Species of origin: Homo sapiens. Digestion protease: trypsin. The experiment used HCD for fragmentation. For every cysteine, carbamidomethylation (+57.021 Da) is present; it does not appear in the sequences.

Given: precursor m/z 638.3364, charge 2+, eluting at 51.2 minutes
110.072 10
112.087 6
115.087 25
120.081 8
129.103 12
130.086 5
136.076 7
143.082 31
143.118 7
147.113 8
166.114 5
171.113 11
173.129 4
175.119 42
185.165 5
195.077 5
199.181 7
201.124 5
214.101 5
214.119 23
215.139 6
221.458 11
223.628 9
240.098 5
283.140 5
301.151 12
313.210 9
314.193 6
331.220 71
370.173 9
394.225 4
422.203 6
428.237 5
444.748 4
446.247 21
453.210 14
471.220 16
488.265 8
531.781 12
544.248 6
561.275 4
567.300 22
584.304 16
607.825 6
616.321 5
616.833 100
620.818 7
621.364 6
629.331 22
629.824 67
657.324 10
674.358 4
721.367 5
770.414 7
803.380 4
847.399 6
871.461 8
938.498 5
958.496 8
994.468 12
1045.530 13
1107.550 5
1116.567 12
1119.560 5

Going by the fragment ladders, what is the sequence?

A neutral mass of 1274.658 Da follows from the precursor at m/z 638.3364 with charge 2+.

The y series is read from the C-terminus and starts from water plus a proton (19.018):
y1 175.119: +156.101 = R
y2 331.220: +156.101 = R
y3 446.247: +115.027 = D
y4 561.275: +115.028 = D
y5 674.358: +113.083 = L/I
Last y ion to whole peptide (MH+): 601.31 = a stretch that the mass alone does not identify

From a start of one proton (1.007), the b ions read from the N-terminal end:
b(n) 143.082: +142.075 = a mass that would fit A + A
b(n) 214.119: +71.037 = A
b(n) 301.151: +87.032 = S

b 301.151 plus y 674.358 differs from the neutral mass plus two protons by 301.16 = a stretch that the mass alone does not identify

Combined: (142.075 Da)AS(301.16 Da)LDDRR. These steps give only the mass of each gap. Each L may be isoleucine.

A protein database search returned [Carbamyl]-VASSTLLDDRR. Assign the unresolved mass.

[Carbamyl]-V weighs 142.074, for the gap of 142.075.
STL weighs 301.164, for the gap of 301.16.
The whole peptide comes to 1274.658 Da, against 1274.658 measured.

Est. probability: 99%
Fragment annotation:
- y1, 175.12
- y2, 331.22
- y3, 446.25
- y4, 561.28
- y5, 674.36
- y6++, 394.23
- y7++, 444.75
- y8++, 488.27
- y9++, 531.78
- y10++, 567.30
- b1, 143.08
- b2, 214.12
- b3, 301.15
- y2-H2O, 313.21
- y2-NH3, 314.19
- y3-H2O, 428.24
- y4-NH3, 544.25
- y6-NH3, 770.41
- y7-NH3, 871.46
- y8-NH3, 958.50
- y9-NH3, 1045.53
- y10-NH3, 1116.57
- b3-H2O, 283.14
- b4-H2O, 370.17
- b5-H2O, 471.22
- b6-H2O, 584.30
- a1, 115.09
- prec-H2O++, 629.33
- prec-NH3++, 629.82
- internal TL, 215.14
- immonium R-NH3, 112.09